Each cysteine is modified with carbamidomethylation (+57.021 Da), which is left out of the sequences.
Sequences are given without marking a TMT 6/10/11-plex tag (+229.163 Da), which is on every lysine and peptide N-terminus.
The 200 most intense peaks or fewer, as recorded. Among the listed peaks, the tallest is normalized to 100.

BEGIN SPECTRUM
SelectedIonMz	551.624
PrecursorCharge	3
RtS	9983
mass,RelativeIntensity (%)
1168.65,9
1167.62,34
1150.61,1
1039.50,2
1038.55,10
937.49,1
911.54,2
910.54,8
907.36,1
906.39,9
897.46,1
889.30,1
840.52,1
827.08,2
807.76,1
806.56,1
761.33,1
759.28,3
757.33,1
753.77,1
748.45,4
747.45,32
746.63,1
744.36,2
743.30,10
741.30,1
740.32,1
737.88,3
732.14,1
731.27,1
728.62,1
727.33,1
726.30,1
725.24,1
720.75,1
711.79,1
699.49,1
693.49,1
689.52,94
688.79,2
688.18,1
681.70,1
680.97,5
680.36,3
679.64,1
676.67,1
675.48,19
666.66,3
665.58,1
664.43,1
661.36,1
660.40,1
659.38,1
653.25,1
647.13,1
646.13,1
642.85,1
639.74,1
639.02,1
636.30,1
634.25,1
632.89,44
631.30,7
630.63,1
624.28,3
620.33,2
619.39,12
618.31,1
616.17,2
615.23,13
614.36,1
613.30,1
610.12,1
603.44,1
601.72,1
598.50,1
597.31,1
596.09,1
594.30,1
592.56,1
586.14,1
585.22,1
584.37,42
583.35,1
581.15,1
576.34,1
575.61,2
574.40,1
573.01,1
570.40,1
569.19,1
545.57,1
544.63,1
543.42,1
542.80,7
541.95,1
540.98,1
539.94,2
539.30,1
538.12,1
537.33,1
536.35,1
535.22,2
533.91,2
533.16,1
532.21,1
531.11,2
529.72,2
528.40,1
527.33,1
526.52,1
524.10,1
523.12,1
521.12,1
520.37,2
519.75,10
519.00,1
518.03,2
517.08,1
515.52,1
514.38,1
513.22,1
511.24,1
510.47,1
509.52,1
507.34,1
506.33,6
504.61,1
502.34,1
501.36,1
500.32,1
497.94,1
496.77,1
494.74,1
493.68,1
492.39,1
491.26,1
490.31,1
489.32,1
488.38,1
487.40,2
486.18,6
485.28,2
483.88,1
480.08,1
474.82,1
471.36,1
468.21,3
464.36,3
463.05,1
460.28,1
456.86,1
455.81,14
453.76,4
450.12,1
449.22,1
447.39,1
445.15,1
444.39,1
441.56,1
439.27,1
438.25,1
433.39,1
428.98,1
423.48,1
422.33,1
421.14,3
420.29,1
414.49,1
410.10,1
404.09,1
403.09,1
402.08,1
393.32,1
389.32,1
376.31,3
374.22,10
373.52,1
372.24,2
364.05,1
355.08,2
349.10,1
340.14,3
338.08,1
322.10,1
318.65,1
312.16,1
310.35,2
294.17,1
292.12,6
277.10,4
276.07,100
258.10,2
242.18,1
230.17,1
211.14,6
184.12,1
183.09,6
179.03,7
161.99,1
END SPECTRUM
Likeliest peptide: YLLQYQEPIPC, 99%
Matched intensity: 71%
Cleavages seen: 9 of 10
Protein match: Proteasome subunit alpha type-4 (PSMA4, P25789)
Neutral mass: 1651.850 Da
Order taken from the database: Y1-L2
Annotation: y1 179.03 | y2 276.07 | y4 486.18 | y5 615.23 | y6 743.30 | y7 906.39 | b2 506.33 | b3 619.39 | b4 747.45 | b4^2 374.22 | b5 910.54 | b5^2 455.81 | b6 1038.55 | b6^2 519.75 | b7 1167.62 | b7^2 584.37 | b8^2 632.89 | b9^2 689.52 | b10^2 737.88 | y4-18 468.21 | b9-18^2 680.36 | b2 M+1 507.34 | y5 M+1 616.17 | b3 M+1 620.33 | y6 M+1 744.36 | b4 M+1 748.45 | y7 M+1 907.36 | b5 M+1 911.54 | b6 M+1 1039.50 | b7 M+1 1168.65

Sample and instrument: The analysed material came from Homo sapiens. Experimental condition: run type: fraction series; strain: Jurkat; material: cells; health: T-cell acute lymphoblastic leukemia cell line; time: 4 hours; tmt channels: vehicle (DMSO) x3, ALV1 1 µM, ALV2 1 µM; fraction: 5. Proteolysis was carried out with trypsin. Instrument used: Orbitrap Fusion Lumos. Fragmentation used: CID. MS2 resolution: low (0.5 m/z tolerance).